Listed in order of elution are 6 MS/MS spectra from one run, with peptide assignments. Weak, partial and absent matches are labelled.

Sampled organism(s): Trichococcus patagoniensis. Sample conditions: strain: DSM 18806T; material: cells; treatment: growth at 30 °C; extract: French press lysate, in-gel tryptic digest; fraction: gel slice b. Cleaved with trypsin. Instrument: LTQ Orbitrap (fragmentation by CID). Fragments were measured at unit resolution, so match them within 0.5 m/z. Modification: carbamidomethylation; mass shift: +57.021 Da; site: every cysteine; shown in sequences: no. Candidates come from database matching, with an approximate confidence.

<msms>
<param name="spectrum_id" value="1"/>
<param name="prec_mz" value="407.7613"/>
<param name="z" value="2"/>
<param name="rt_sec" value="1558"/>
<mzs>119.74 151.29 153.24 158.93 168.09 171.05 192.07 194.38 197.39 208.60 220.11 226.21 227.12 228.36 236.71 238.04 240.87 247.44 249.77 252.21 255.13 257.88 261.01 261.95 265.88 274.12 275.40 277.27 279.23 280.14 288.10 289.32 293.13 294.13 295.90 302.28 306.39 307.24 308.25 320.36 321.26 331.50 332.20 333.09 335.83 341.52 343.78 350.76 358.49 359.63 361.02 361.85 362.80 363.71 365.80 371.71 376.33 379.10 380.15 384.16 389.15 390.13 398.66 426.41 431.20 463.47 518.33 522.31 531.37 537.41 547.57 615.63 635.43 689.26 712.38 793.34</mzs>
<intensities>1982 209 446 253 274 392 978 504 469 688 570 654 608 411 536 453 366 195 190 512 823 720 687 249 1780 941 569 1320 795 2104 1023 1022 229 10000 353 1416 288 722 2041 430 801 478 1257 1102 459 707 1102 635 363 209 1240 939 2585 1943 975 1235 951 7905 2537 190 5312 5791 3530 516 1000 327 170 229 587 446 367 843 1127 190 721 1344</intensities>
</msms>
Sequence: no peptide assigned
Measured neutral mass: 813.508 Da

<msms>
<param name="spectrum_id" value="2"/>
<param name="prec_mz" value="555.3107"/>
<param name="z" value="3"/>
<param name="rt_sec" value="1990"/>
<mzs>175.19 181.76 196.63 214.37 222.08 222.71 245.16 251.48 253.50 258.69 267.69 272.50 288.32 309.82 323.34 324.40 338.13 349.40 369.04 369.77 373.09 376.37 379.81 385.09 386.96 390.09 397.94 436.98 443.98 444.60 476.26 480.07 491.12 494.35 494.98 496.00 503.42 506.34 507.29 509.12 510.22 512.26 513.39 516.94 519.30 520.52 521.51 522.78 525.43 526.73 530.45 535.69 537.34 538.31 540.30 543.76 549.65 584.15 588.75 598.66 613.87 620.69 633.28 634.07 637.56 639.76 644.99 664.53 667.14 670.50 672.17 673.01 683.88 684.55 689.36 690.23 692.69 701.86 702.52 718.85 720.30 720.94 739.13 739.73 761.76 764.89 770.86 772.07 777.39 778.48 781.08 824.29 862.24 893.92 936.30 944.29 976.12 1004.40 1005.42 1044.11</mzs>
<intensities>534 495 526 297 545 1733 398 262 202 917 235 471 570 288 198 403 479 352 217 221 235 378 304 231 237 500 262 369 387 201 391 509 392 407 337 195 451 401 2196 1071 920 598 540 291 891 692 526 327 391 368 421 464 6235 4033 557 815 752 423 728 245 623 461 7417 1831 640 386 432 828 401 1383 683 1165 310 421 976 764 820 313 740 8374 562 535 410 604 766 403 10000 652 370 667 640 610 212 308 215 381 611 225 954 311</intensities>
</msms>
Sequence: unknown
Measured neutral mass: 1662.910 Da

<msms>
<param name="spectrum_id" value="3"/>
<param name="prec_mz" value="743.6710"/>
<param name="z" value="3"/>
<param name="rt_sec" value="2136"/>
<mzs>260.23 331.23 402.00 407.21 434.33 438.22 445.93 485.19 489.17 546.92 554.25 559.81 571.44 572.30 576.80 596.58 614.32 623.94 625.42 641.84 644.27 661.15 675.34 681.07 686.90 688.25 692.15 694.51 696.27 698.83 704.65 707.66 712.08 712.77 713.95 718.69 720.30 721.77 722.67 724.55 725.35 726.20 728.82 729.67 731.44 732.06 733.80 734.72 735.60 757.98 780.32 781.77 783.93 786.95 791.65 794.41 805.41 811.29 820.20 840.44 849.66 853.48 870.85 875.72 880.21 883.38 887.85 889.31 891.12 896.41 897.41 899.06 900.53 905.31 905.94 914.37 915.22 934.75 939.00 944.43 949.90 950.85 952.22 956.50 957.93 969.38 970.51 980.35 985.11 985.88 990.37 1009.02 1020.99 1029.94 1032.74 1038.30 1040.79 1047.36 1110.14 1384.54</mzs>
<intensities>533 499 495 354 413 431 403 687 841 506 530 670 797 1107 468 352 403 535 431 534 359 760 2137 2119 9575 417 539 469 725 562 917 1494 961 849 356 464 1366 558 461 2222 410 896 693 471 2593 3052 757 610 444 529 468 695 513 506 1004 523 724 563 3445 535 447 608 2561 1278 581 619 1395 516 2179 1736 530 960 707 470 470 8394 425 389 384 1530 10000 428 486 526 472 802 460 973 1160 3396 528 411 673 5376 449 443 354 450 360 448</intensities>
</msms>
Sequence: GLCASTGM(+15.99)DAMTHAIEGYVTK (95%)
Error: -0.0 ppm; Backbone bonds with an ion: 10 of 20; From protein: Lactaldehyde reductase (C8U37_110110, A0A2T5IK45); Location: 187-207; Measured neutral mass: 2227.991 Da
Peak assignments: 949.90 -> y18++; 686.90 -> y19+++; 914.37 -> y17++; 1029.94 -> y19++; 820.20 -> y15++; 870.85 -> y16++; 675.34 -> b13++; 572.30 -> b6-H2O; 791.65 -> y14++ or y7-H2O; 980.35 -> b10; 489.17 -> b5; 696.27 -> y6; 559.81 -> y10++; 794.41 -> b8; 331.23 -> b3; 625.42 -> y11++

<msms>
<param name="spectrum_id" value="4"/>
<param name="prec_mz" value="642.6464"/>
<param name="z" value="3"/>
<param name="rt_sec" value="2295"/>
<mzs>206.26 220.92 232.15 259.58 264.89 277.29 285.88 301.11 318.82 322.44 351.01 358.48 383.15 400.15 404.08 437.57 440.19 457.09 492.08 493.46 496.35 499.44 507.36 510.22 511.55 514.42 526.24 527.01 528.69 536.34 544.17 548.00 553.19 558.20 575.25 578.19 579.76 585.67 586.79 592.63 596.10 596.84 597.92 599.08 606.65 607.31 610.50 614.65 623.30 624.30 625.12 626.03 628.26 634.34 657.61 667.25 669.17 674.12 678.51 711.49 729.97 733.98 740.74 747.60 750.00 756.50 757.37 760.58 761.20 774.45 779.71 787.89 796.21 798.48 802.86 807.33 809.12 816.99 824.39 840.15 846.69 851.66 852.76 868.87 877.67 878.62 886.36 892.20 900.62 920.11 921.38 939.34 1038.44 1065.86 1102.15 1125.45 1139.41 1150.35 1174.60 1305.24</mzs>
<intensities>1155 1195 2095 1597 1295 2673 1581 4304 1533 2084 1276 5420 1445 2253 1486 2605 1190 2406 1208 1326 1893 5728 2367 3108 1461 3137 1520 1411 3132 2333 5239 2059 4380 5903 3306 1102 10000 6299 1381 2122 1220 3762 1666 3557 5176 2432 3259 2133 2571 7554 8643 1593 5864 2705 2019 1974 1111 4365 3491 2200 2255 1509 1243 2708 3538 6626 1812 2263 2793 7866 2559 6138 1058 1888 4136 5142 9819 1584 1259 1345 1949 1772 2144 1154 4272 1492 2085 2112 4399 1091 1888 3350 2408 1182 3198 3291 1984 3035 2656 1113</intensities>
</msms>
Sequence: not identified
Measured neutral mass: 1924.917 Da

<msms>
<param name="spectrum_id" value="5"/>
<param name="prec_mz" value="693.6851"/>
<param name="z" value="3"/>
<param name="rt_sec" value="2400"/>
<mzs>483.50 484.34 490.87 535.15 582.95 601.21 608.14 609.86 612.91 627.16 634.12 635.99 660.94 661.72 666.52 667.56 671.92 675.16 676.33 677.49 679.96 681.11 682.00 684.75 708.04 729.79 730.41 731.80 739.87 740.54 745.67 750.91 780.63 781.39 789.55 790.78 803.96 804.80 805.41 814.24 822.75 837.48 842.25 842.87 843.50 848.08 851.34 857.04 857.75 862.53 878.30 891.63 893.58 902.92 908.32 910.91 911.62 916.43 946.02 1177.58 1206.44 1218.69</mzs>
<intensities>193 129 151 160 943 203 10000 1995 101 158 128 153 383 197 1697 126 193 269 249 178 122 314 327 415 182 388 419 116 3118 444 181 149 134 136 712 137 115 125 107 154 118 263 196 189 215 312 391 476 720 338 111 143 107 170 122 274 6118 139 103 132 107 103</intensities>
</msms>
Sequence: EQPFVM(+15.99)LPNGIDLDRYR (90%)
Error: +3.8 ppm; Backbone bonds with an ion: 6 of 16; From protein: Glycosyltransferase involved in cell wall biosynthesis (C8U37_102146, A0A2T5IQE9); Location: 164-180; Measured neutral mass: 2078.033 Da
Peak assignments: 608.14 -> y15+++; 911.62 -> y15++; 739.87 -> y12++; 609.86 -> y10++; 666.52 -> y11++; 789.55 -> y13++; 730.41 -> b6-H2O; 862.53 -> b15-H2O++; 837.48 -> y6; 843.50 -> b7-H2O; 601.21 -> b5

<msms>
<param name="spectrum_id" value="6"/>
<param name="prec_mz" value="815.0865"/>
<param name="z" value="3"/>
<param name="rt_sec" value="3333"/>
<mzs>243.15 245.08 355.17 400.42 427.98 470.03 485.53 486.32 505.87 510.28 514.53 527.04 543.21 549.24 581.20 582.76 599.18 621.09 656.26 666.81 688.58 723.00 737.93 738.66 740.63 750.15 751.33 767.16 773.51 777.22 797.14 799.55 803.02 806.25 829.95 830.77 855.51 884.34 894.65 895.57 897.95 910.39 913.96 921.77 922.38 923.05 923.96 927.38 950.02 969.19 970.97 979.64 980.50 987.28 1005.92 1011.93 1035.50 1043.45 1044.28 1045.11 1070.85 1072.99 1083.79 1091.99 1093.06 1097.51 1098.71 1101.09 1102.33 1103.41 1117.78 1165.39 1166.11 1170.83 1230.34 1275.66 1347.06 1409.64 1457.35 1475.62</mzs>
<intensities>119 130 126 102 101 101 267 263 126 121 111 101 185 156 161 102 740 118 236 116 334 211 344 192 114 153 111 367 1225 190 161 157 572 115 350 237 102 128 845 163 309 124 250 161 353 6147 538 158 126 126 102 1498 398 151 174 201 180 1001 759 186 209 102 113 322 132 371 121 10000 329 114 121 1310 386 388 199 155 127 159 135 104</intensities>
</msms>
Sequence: DAGIEIGVTGAIKVDHNYLTNDK (85%); alternatively none of these (15%)
Error: -0.6 ppm; Backbone bonds with an ion: 4 of 22; From protein: NADPH-dependent 2,4-dienoyl-CoA reductase/sulfur reductase-like enzyme (C8U37_10848, A0A2T5IKY5); Location: 253-275; Measured neutral mass: 2442.238 Da
Peak assignments: 923.05 -> y17++; 979.64 -> y18++; 894.65 -> y16++; 599.18 -> b6; 1097.51 -> b12; 913.96 -> y17-H2O++; 656.26 -> b7